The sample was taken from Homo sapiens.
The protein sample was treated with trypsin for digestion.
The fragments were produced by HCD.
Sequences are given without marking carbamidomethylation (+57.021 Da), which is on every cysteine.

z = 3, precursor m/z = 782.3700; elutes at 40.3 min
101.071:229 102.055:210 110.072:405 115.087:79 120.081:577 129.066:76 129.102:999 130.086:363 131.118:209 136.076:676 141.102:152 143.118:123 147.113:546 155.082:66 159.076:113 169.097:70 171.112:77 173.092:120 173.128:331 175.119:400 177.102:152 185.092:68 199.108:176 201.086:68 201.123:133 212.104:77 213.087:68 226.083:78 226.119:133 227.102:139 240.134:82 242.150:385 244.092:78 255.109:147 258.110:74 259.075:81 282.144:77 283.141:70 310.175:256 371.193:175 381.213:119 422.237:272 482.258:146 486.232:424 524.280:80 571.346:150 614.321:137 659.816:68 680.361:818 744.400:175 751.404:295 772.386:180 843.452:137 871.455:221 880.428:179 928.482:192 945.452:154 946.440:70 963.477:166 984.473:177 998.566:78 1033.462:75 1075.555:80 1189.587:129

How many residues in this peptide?
21 residues in total.

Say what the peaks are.
y1 +K 147.113 | y2 +Y 310.175 | y3 +A 381.213 | y4 +T 482.258 | y6 +PT 680.361 | y7 +A 751.404 | y8 +E 880.428 | b4 486.232 | b5 +K 614.321 | b7 +SA 772.386 | b8 +V 871.455 | b9 +G 928.482 | b10 +F 1075.555 | b11 +N 1189.587 | b12(2+) +E 659.816 | y1-18 129.102 | y1-17 130.086 | y9-64 963.477 | b2-17 255.109 | b3-18(2+) 177.102 | a7 744.400 | int. AP-28 141.102 | int. AV-28 143.118 | int. TA-18 155.082 | int. SA 159.076 | int. AP 169.097 | int. AV 171.112 | int. TA 173.092 | int. PT 199.108 | int. EA 201.086 | int. NE-18 226.083 | int. NE 244.092 | int. APTT 371.193 | imm(E) 102.055 | imm(F) 120.081 | imm(Y) 136.076

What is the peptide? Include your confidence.
* DRVDKSAVGFNEM(+15.99)EAPTTAYK, 0.90

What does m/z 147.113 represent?
The m/z 147.113 peak is y1, meaning the last residue (K), charge 1+.

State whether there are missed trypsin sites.
2 in total, after R2 and K5.

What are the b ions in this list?
b4, b5, b7, b8, b9, b10, b11 and b12.